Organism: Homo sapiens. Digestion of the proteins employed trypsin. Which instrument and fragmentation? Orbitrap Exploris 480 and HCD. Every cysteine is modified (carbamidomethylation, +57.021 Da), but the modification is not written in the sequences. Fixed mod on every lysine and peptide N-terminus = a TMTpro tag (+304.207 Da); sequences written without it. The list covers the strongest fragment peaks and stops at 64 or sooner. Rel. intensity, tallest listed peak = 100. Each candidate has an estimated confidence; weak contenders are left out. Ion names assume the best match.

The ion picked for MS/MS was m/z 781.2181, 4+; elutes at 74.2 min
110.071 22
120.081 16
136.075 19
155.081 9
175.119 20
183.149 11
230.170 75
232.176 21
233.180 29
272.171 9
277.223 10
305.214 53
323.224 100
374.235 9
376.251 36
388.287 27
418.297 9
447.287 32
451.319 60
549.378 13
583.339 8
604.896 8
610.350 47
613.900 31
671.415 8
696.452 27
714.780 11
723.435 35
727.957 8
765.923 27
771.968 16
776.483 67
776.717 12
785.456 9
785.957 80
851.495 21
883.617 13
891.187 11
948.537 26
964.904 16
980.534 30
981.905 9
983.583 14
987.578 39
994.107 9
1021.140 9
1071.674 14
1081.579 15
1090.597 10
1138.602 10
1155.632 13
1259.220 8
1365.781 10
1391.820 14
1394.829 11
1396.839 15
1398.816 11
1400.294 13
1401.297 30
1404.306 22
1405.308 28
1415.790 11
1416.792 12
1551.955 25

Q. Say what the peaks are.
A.
y1 +K	451.319
y2 +K	883.617
y4++ +TL	549.378
y5++ +E	613.900
y6++ +D	671.415
y7++ +L	727.957
y8 +P	1551.955
y8++	776.483
y10++ +GK	1021.140
y11++ +T	1071.674
y11+++	714.780
b1 +A	376.251
b2 +A	447.287
b3 +Y	610.350
b4 +L	723.435
b5 +Q	851.495
b6 +E	980.534
b7 +T	1081.579
b8 +G	1138.602
b9++ +K	785.957
b12++ +PLD	948.537
b16+++	891.187
y5-H2O++	604.896
precursor-H2O++++	776.717
immonium Y	136.075
tag ion	305.214

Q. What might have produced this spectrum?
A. {"AAYLQETGKPLDETLKK": "99%"}

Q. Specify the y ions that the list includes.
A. y1, y2, y4, y5, y6, y7, y8, y10 and y11.

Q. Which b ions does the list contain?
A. b1, b2, b3, b4, b5, b6, b7, b8, b9, b12 and b16.

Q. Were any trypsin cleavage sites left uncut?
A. 1; cleavage was missed after K16.